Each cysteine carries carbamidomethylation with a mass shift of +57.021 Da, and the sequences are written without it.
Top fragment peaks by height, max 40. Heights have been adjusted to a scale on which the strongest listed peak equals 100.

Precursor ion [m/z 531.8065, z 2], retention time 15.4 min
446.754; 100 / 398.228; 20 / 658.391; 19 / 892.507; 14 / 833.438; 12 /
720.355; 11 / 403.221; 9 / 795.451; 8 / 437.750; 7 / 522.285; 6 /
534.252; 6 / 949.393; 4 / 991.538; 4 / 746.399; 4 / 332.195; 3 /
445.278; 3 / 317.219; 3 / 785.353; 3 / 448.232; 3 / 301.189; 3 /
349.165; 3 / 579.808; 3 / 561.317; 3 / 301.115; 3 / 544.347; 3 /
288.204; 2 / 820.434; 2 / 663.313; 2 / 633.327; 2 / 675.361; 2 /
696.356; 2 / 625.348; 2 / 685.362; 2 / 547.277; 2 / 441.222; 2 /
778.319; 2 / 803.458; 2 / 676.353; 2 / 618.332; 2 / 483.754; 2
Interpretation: GIPHNVLNAK
Posterior probability: 0.99
Not ruled out: none close
PTMs: none | Error: +0.3 ppm | Matched intensity: 64% | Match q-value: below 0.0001 | Protein match: Protein translocase subunit SecA (secA, Q1D1H8) | Location: 455-464 | Species: Myxococcus xanthus | Order taken from the database: G1-I2, N8-K10
Identified fragments: 332.195 (y3+); 349.165 (internal PHN); 398.228 (y7++); 445.278 (y4+); 446.754 (y8++); 448.232 (internal PHNV); 544.347 (y5+); 561.317 (internal PHNVL); 618.332 (b6+); 658.391 (y6+); 675.361 (internal PHNVLN); 795.451 (y7+); 892.507 (y8+)

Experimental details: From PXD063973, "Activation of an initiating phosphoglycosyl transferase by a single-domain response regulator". The sample under study is from Myxococcus xanthus DK 1622. Sample conditions: strain: DK1622 background; material: cells. Protease used: trypsin. Mass spectrometer Orbitrap Exploris 480, fragmentation HCD.